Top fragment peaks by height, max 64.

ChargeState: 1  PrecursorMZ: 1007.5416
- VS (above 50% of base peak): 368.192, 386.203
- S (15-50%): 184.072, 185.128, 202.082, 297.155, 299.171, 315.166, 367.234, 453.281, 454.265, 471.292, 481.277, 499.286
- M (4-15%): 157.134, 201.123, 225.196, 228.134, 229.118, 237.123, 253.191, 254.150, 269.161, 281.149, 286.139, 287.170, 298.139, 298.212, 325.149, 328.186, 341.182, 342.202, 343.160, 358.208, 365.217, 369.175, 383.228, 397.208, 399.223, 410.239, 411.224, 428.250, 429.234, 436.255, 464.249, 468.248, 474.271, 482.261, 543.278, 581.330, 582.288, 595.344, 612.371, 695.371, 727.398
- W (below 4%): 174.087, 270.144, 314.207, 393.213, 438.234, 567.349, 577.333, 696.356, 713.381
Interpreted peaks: {"b4-H2O": 368.192, "b4": 386.203, "b5-H2O": 481.277, "int(LNS)": 315.166, "int(LNS-H2O)": 297.155, "a5": 471.292, "b3": 299.171, "b2": 185.128, "b5": 499.286, "int(NS-H2O)": 184.072, "int(NS)": 202.082, "a2": 157.134, "b5-NH3": 482.261, "a4": 358.208, "int(LNSI)": 428.250, "int(LN)": 228.134, "b4-NH3": 369.175, "int(ID)": 229.118, "int(IID)": 342.202, "int(IDV)": 328.186, "int(SI)": 201.123, "b6": 612.371, "b7": 727.398, "y2": 281.149, "int(SIID)": 429.234, "b6-NH3": 595.344, "int(SII)": 314.207, "int(NS-CO)": 174.087}
Shortlist:
* ALNSIIDVY, 0.99
Modifications: none
Share of listed intensity explained: 66%
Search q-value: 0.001
Source protein: Protein S100-A8 (S100A8, P05109)
Measured neutral mass: 1006.534 Da
Residues the ladder does not order: A1-L2, V8-Y9

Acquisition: Species sampled: Homo sapiens. The sample: extract: HLA-I bound peptides (immunoprecipitation). Keep in mind that nobody digested this sample with a protease before measuring it. The mass spectrometer used was Orbitrap Fusion Lumos, with HCD as the fragmentation method.